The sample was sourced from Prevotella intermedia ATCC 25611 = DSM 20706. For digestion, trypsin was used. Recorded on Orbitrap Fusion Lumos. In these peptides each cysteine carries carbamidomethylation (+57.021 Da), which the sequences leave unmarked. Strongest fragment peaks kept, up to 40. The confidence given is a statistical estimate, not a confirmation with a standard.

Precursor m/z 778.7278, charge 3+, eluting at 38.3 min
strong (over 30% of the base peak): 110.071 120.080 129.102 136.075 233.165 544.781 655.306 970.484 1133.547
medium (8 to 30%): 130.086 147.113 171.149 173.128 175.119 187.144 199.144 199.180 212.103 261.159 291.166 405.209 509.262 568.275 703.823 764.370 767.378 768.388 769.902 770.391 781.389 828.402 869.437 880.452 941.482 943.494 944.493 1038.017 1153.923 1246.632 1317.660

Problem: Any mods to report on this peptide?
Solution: No modifications to list.

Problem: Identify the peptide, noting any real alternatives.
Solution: FIYKNDVHALYTTLSYNSGK [99%]

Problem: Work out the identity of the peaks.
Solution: immonium H (110.071) | immonium F (120.080) | y1-H2O+ (129.102) | y1-NH3+ (130.086) | immonium Y (136.075) | y1+ (147.113) | a2+ (233.165) | b2+ (261.159) | y3+ (291.166) | y4+ (405.209) | b8++ (509.262) | b9++ (544.781) | y5+ (568.275) | y6+ (655.306) | y7+ (768.388) | b6+ (781.389) | y8+ (869.437) | b7+ (880.452) | y9+ (970.484) | y10+ (1133.547) | y11+ (1246.632) | y12+ (1317.660)

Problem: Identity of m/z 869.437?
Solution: m/z 869.437 is assigned as y8+, that is, the last 8 residues (TLSYNSGK), charge 1+.

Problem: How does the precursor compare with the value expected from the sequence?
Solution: With a calculated m/z of 778.7303, the error comes to -3.3 ppm.

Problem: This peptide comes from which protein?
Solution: TonB-dependent receptor (CUB97_04060, A0A2M8M8G2), residues 513 to 532; it is shared, with other genes numbering 8.

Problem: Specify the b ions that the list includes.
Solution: b2, b6, b7, b8 and b9.